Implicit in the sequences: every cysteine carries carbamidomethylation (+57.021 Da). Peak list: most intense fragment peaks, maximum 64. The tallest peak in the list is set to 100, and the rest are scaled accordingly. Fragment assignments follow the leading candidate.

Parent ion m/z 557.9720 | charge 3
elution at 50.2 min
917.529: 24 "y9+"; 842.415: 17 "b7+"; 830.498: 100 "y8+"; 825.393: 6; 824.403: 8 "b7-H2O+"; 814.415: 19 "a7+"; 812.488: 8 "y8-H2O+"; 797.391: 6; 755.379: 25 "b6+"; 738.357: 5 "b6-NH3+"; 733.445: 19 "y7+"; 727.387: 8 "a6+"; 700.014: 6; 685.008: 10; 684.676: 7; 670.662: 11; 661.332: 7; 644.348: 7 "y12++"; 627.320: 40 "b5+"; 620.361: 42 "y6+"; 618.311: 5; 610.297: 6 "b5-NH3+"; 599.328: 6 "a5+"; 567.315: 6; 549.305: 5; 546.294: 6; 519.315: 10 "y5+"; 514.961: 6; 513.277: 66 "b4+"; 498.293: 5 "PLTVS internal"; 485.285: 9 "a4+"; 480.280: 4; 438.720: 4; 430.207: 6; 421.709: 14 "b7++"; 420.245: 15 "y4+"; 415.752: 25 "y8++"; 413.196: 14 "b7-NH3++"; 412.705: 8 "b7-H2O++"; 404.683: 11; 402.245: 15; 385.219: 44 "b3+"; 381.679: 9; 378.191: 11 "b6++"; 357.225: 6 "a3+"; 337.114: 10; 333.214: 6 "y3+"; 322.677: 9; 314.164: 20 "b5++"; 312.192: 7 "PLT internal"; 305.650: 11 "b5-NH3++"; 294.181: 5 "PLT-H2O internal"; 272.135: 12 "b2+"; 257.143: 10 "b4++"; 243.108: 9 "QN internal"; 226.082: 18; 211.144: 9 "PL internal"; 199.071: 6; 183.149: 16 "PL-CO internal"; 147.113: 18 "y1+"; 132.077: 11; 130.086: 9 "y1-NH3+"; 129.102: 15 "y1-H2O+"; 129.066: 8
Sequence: RDLQNQSPLTVSSVK
Certainty: 99%
Close rivals: none
Formula: C70H122N22O25; Precursor mass error: -0.6 ppm; Bonds covered: 12 of 14; Order not shown by the fragments: R1-D2, S13-V14

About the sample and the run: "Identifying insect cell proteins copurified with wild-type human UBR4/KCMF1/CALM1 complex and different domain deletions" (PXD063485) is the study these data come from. This sample is of Trichoplusia ni origin. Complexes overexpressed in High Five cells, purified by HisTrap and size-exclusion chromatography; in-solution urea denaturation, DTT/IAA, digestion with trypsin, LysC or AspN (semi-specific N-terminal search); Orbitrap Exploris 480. Cleavage enzyme: trypsin. The measurements used Orbitrap Exploris 480 as the mass spectrometer and HCD for fragmentation.